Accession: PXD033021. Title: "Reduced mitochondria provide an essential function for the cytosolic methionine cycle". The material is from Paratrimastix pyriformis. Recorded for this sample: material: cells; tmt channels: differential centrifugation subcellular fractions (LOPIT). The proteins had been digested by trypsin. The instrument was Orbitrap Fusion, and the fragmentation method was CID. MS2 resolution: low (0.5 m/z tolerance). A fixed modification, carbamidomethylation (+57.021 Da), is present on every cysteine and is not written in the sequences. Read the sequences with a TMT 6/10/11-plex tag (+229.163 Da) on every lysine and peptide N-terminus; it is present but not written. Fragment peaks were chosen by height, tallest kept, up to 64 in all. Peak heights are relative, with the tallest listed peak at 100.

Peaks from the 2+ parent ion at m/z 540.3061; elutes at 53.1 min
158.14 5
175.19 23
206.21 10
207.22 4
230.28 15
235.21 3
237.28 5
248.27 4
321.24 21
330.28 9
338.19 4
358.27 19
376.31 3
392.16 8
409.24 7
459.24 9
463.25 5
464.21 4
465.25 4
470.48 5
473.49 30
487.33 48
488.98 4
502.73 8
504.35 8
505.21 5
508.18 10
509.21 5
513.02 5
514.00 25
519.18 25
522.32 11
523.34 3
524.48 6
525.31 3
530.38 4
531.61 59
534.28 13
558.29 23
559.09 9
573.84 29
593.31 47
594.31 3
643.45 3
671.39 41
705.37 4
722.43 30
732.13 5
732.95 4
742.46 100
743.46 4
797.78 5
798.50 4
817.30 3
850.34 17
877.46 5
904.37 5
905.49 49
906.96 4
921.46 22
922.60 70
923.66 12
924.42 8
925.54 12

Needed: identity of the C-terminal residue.
Residue: arginine (R).

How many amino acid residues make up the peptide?
Number of residues: 7.

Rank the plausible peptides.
{"QEALAYR": "99%"}

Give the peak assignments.
158.14 = y1-NH3; 175.19 = y1; 321.24 = y2-NH3; 330.28 = a1; 338.19 = y2; 358.27 = b1; 392.16 = y3-NH3; 409.24 = y3; 459.24 = a2; 487.33 = b2; 504.35 = y4-H2O; 522.32 = y4; 523.34 = y4 isotope; 530.38 = a3; 531.61 = p-H2O(2+); 558.29 = b3; 593.31 = y5; 594.31 = y5 isotope; 643.45 = a4; 671.39 = b4; 705.37 = y6-NH3; 722.43 = y6; 742.46 = b5; 743.46 = b5 isotope; 905.49 = b6

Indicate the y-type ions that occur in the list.
y1, y2, y3, y4, y5 and y6.

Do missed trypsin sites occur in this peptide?
Zero.

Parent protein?
Cilia- and flagella-associated protein 53 (PAPYR_8859, A0ABQ8UC68), residues 302 to 308.

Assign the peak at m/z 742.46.
What appears at m/z 742.46 is b5, namely the first 5 residues (QEALA), charge 1+.